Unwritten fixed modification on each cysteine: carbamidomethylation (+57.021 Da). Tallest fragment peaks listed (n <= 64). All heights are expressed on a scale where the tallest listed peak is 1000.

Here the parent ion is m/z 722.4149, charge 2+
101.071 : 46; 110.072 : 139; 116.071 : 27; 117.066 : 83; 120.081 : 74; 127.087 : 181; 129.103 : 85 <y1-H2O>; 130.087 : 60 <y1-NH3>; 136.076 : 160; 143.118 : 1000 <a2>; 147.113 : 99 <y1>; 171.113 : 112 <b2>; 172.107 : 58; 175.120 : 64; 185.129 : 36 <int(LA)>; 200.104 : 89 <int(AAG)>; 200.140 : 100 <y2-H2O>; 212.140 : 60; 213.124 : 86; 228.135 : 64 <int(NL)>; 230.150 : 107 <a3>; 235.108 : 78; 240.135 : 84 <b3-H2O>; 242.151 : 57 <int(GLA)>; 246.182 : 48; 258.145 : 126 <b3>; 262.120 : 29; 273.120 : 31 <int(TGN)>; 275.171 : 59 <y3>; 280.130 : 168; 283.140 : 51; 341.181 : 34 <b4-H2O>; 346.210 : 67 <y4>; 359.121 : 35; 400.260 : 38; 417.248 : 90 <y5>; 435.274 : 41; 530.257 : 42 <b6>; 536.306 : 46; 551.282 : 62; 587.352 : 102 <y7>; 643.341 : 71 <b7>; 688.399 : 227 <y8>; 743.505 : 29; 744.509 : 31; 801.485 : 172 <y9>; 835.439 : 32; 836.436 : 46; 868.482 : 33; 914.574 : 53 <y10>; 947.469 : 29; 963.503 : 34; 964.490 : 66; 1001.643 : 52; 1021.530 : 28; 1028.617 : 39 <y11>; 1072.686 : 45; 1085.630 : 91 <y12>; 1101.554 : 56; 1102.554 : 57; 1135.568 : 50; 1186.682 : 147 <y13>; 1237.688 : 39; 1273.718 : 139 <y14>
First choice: GISTGNLITGLAAGAK
Est. probability: 99%
Mods: none
Formula: C62H110N18O21
Theoretical neutral mass: 1442.8093 Da
Mass error: +4.1 ppm
Matched intensity: 61%
Order not fixed by the main ion series: G1-I2, G10-L11, G14-A15

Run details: This one is from Homo sapiens. Sample details: material: liver tissue; method: LC-MS/MS, Q Exactive HF. The spectra were recorded with HCD fragmentation.